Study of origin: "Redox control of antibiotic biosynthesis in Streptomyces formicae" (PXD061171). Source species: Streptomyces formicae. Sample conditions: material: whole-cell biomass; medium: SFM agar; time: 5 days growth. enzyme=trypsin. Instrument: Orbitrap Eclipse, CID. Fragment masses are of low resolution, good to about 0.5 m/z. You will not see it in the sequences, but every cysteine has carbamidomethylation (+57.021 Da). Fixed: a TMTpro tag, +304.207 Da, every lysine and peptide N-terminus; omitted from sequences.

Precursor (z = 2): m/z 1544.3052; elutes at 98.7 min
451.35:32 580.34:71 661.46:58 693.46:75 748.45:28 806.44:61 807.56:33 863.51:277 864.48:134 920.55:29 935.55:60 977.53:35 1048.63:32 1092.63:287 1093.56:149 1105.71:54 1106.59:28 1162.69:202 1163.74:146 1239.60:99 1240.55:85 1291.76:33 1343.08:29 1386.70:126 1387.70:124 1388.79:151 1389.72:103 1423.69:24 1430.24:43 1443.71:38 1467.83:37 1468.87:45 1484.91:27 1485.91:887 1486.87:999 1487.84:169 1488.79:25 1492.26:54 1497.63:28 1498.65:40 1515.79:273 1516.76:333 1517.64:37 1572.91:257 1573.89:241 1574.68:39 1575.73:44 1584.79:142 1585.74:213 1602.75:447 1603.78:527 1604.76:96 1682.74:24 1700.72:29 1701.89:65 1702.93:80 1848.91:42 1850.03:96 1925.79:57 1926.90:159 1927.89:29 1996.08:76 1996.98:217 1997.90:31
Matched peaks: 451.35 [y1 +K] | 580.34 [y2 +E] | 693.46 [y3 +L] | 806.44 [y4 +L] | 935.55 [y5 +E] | 1048.63 [y6 +L] | 1105.71 [y7 +G] | 1162.69 [y8 +G] | 1291.76 [y9 +E] | 1388.79 [y10 +P] | 1485.91 [y11 +P] | 1572.91 [y12 +S] | 1701.89 [y13 +E] | 1848.91 [y14 +F] | 1996.08 [y15 +F] | 661.46 [b4] | 748.45 [b5 +S] | 863.51 [b6 +D] | 920.55 [b7 +G] | 977.53 [b8 +G] | 1092.63 [b9 +D] | 1239.60 [b10 +F] | 1386.70 [b11 +F] | 1515.79 [b12 +E] | 1602.75 [b13 +S] | 1925.79 [b16 +PPE] | 1467.83 [y11-H2O] | 1468.87 [y11-NH3] | 1497.63 [b12-H2O] | 1584.79 [b13-H2O] | 1585.74 [b13-NH3] | 807.56 [y4 iso1] | 864.48 [b6 iso1] | 1093.56 [b9 iso1] | 1106.59 [y7 iso1] | 1163.74 [y8 iso1] | 1240.55 [b10 iso1] | 1387.70 [b11 iso1] | 1389.72 [y10 iso1] | 1486.87 [y11 iso1] | 1573.89 [y12 iso1] | 1603.78 [b13 iso1] | 1702.93 [y13 iso1]
Likeliest peptide: VSGLSDGGDFFESPPEGGLELLEK
Posterior probability: 0.99
Alternative assignments: nothing close
Modified residues: only the fixed ones
Bonds covered: 20 of 23
Species: Streptomyces formicae
Neutral mass: 3086.596 Da
Specificity: one end was not made by the enzyme
Stretches of unproven order: V1-L4